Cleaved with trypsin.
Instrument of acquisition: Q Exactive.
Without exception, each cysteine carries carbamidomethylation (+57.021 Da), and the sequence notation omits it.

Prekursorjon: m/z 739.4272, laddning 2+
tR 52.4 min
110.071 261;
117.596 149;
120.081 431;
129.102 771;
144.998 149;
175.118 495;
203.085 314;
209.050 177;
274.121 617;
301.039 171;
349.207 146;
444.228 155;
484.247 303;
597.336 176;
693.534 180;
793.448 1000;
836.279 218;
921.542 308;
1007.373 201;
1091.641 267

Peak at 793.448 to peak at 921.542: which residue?
The peaks are 128.094 apart, matching lysine (K) with residue mass 128.095.

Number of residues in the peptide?
Residues: 14.

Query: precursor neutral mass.
1476.840 Da, obtained as 2 × (m/z − 1.00728).

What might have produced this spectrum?
1) MAALGIKPVLPPDR - 99%

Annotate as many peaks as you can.
175.12,y1
203.09,b2
274.12,b3
444.23,b5
484.25,y4
597.34,y5
793.45,y7
921.54,y8
1091.64,y10

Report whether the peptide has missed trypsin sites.
It has none.

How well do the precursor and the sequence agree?
The error is -6.0 ppm relative to the theoretical m/z of 739.4316.

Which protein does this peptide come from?
2-aminoethylphosphonate--pyruvate transaminase (phnW, A0A0K2G858), residues 278 to 291.